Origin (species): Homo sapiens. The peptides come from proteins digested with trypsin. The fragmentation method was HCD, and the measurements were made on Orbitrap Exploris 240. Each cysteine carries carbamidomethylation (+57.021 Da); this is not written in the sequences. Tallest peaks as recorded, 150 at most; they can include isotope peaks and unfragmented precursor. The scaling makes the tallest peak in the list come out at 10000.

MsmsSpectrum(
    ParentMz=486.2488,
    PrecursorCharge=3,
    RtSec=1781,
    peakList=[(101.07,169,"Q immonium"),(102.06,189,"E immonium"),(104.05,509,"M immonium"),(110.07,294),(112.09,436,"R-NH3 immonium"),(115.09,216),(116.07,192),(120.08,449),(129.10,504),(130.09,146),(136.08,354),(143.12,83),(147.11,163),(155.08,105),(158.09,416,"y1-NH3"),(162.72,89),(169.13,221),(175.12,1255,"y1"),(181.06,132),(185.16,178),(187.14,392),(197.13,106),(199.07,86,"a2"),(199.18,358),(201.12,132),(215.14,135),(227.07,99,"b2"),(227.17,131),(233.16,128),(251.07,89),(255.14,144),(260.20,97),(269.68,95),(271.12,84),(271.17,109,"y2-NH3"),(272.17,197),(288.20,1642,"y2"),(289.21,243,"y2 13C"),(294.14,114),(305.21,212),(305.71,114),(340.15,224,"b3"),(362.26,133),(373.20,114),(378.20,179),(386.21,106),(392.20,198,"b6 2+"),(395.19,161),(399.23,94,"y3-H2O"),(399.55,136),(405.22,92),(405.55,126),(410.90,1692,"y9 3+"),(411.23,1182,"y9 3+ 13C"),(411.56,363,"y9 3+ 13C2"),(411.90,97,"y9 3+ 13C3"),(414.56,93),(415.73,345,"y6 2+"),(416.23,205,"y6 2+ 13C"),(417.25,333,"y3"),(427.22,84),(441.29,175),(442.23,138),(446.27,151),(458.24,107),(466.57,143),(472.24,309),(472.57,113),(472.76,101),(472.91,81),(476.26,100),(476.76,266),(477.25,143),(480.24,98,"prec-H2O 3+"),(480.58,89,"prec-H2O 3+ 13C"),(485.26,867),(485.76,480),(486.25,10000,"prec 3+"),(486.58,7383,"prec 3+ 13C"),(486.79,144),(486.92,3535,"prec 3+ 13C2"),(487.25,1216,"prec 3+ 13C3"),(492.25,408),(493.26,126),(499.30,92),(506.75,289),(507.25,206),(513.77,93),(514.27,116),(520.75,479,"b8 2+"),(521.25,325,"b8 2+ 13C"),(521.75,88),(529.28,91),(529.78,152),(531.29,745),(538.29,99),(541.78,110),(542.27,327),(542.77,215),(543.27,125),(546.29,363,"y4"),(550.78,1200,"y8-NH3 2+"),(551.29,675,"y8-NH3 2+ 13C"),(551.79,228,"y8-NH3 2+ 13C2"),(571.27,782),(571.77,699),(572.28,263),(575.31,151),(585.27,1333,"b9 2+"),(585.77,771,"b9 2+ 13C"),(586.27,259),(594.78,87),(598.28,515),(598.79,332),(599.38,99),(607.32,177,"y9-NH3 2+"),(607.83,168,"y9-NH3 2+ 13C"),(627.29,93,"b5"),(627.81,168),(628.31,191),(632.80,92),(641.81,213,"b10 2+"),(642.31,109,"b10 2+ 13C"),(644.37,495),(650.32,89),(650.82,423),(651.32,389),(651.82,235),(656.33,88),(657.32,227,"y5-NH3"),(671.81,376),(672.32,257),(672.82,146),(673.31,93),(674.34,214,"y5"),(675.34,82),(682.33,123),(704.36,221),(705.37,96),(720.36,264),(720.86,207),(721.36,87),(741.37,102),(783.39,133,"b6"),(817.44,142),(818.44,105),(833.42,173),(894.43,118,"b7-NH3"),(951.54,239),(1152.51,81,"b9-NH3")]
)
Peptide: [-17.0265]-QDLMRRQEELR
P(correct): 0.99
Modified residues: cyclisation to pyroglutamate on the N-terminus; Formula: C59H101N21O20S; Theoretical neutral mass: 1455.7252 Da; Explained intensity: 64%; Bonds covered: 8 of 10; Order taken from the database: Q1-D2, M4-R5